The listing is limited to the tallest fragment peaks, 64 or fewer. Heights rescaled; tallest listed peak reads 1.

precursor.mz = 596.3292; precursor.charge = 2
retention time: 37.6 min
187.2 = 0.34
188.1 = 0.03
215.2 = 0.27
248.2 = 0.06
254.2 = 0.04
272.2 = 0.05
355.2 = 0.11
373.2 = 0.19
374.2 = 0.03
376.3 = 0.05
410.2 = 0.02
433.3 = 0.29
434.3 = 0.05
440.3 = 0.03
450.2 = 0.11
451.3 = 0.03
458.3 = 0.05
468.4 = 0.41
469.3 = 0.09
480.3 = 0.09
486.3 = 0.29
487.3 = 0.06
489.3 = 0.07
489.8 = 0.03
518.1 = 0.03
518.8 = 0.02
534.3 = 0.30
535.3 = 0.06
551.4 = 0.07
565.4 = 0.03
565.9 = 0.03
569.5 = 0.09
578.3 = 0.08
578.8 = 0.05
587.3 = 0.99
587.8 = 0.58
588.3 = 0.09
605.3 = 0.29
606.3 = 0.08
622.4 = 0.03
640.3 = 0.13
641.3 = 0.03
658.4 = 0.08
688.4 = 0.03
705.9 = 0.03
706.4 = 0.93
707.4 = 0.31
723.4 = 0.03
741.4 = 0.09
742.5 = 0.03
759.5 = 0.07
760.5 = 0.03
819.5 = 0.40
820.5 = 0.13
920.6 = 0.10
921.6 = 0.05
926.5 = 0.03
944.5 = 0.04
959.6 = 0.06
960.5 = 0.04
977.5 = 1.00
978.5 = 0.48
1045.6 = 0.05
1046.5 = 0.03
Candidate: TLGTITATGQTK (prob. 0.99)
Chemical formula: C50H90N14O19; Matched intensity: 76%; Bonds covered: 10 of 11; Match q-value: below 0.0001; Protein's organism: Prymnesium parvum; Residues the ladder does not order: T1-L2
Peak annotations:
248.2  y2
376.3  y3
433.3  y4
534.3  y5
605.3  y6
706.4  y7
819.5  y8
410.2  y8(2+)
920.6  y9
977.5  y10
489.3  y10(2+)
215.2  b2
272.2  b3
373.2  b4
486.3  b5
658.4  b7
759.5  b8
944.5  b10
1045.6  b11
688.4  y7-H2O
959.6  y10-H2O
480.3  y10-H2O(2+)
254.2  b3-H2O
355.2  b4-H2O
468.4  b5-H2O
569.5  b6-H2O
640.3  b7-H2O
741.4  b8-H2O
926.5  b10-H2O
187.2  a2
458.3  a5
374.2  b4 isotope
434.3  y4 isotope
469.3  b5-H2O isotope
487.3  b5 isotope
535.3  y5 isotope
606.3  y6 isotope
641.3  b7-H2O isotope
707.4  y7 isotope
742.5  b8-H2O isotope
760.5  b8 isotope
820.5  y8 isotope
921.6  y9 isotope
978.5  y10 isotope
1046.5  b11 isotope

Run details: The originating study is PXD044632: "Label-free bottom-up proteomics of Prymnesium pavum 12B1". In terms of species, the sample is from Prymnesium parvum. Sample details: strain: 12B1; material: lyophilized cell pellet; extract: tryptic peptides (urea/SDS lysate). Cleaved with trypsin. Peptides were fragmented with CID and the spectra were recorded on Orbitrap Fusion. The fragment scans are low resolution (about ±0.5 m/z).